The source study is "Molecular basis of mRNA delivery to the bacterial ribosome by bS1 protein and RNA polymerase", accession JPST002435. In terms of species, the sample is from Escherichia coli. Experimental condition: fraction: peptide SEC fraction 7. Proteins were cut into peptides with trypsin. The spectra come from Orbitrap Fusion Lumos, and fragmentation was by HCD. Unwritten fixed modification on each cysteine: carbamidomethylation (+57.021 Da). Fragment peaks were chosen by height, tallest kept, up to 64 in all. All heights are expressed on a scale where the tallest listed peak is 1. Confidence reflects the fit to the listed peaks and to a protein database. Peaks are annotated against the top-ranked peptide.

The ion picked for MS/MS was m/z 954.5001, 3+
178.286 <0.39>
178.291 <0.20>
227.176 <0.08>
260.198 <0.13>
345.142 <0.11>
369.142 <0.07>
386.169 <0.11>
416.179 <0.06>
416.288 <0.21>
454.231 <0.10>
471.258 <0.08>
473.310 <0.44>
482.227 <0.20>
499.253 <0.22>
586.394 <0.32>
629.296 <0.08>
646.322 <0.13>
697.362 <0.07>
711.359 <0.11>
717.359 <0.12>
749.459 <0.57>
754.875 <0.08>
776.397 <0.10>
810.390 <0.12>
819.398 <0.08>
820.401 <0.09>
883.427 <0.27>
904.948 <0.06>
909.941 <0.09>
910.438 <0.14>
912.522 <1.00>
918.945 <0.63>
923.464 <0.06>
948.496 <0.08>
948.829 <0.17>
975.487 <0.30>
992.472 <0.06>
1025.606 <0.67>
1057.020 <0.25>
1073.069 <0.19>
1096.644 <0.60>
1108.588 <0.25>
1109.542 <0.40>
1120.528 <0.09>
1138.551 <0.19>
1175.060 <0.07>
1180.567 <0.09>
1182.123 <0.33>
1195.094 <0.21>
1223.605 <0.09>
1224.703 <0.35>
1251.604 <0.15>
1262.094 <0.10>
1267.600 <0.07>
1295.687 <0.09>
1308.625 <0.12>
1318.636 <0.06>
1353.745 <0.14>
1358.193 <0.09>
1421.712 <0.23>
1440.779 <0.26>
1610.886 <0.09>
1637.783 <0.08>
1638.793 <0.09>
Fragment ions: 260.198 (y2) | 416.288 (y4) | 473.310 (y5) | 586.394 (y6) | 749.459 (y7) | 912.522 (y8) | 1025.606 (y9) | 1096.644 (y10) | 1224.703 (y11) | 1353.745 (y12) | 1440.779 (y13) | 1610.886 (y15) | 1073.069 (y20²⁺) | 1108.588 (y21²⁺) | 1182.123 (y22²⁺) | 1295.687 (y24²⁺) | 386.169 (b4) | 499.253 (b5) | 646.322 (b6) | 717.359 (b7) | 1180.567 (b11) | 1251.604 (b12) | 1308.625 (b13) | 1421.712 (b14) | 711.359 (b14²⁺) | 754.875 (b15²⁺) | 1637.783 (b16) | 819.398 (b16²⁺) | 883.427 (b17²⁺) | 918.945 (b18²⁺) | 975.487 (b19²⁺) | 1057.020 (b20²⁺) | 1138.551 (b21²⁺) | 1195.094 (b22²⁺) | 1223.605 (b23²⁺) | 1358.193 (b26²⁺) | 369.142 (b4-NH3) | 482.227 (b5-NH3) | 629.296 (b6-NH3) | 810.390 (b16-H2O²⁺) | 909.941 (b18-H2O²⁺) | 910.438 (b18-NH3²⁺) | 471.258 (a5) | 948.496 (prec-H2O³⁺) | 948.829 (prec-NH3³⁺) | 345.142 (int. SEQ) | 416.179 (int. SEQA) | 1638.793 (b16 M+1)
Proposed sequence: N(+0.98)GVNLFAGDKYAGLSEQALYYIGGVIK (confidence 85%)
Modified residues: deamidation on N1 | Formula: C132H201N31O40 | Calculated mass: 2860.4647 Da | Share of listed intensity explained: 84% | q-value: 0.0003 | Protein match: Glutamine synthetase (glnA, P0A9C7) | Location: 278-304 | Protein's organism: Escherichia coli